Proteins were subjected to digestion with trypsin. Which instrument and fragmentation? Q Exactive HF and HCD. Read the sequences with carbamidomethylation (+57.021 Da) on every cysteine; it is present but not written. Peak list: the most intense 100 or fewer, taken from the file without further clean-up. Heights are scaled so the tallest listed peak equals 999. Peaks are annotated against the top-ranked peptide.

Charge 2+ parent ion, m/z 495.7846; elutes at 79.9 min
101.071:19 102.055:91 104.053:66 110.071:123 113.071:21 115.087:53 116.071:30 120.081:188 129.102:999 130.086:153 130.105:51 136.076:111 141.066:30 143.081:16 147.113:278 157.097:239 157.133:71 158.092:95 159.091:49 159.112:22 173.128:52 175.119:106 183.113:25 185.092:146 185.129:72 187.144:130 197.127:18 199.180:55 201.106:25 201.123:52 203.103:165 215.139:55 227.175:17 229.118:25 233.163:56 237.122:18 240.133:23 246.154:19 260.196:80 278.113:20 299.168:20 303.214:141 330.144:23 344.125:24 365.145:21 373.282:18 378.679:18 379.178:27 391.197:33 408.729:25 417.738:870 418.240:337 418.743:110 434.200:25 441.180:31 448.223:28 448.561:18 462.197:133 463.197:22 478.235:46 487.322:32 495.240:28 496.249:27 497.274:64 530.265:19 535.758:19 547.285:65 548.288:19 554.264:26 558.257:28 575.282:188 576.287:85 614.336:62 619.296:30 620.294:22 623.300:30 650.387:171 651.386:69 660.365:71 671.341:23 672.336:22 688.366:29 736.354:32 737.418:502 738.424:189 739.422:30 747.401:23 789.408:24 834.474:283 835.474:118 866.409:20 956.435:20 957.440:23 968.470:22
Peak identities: a2 129.102, y7 2+ 417.738, y6 737.418, y7 2+ isotope 418.240, y7 834.474, y1 147.113, b2 157.097, y6 isotope 738.424, internal PSYNL 575.282, y5 650.387, y1-NH3 130.086, internal PS 185.092, internal PSYN 462.197, y7 isotope 835.474, immonium Y 136.076, y7 2+ 2nd isotope 418.743, internal PSYNL isotope 576.287, y2 260.196, y5 isotope 651.386, internal LL-CO 199.180, a2 isotope 130.105, internal YNL 391.197, y4 487.322, y6 2nd isotope 739.422, internal PSYNLL 688.366, y7-H2O 2+ 408.729, internal PSYN isotope 463.197, internal SYN 365.145, internal YN 278.113, internal VP 197.127, y3 373.282, internal LL 227.175
Top candidate: GVPSYNLLK (0.99)
Monoisotopic mass: 989.5546 Da
Precursor mass error: +0.1 ppm
Cleavages seen: 7 of 8
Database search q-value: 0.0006
Neutral mass: 989.555 Da